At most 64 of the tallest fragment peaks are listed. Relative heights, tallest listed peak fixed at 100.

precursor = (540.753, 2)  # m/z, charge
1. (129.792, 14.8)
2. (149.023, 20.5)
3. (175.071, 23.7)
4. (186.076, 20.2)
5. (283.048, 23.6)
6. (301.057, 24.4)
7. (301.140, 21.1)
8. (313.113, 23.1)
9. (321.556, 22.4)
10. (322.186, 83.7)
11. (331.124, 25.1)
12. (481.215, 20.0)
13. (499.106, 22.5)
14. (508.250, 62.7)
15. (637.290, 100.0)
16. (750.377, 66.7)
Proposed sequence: DSQIEADFR
How sure: 99%
Other contenders: nothing close
Monoisotopic mass: 1079.4884 Da | Explained intensity: 67% | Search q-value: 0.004 | Protein match: DNA topoisomerase 1 (TOP1, P11387) | Residues: 9-17 | Residues whose order the peaks leave open: D1-Q3, A6-D7, F8-R9
Interpreted peaks: y2+ 322.186, y4+ 508.250, y5+ 637.290, y6+ 750.377, b3+ 331.124, b3-H2O+ 313.113, a2+ 175.071

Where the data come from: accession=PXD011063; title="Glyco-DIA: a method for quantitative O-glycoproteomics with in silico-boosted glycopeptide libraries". The sample was taken from Homo sapiens. Sample conditions: material: serum; depletion: top 12 abundant proteins depleted; extract: Jacalin lectin enrichment (T/Tn glycopeptides), high-pH fractionated. Proteolysis: trypsin. Instrument: Orbitrap Fusion; fragmentation: HCD.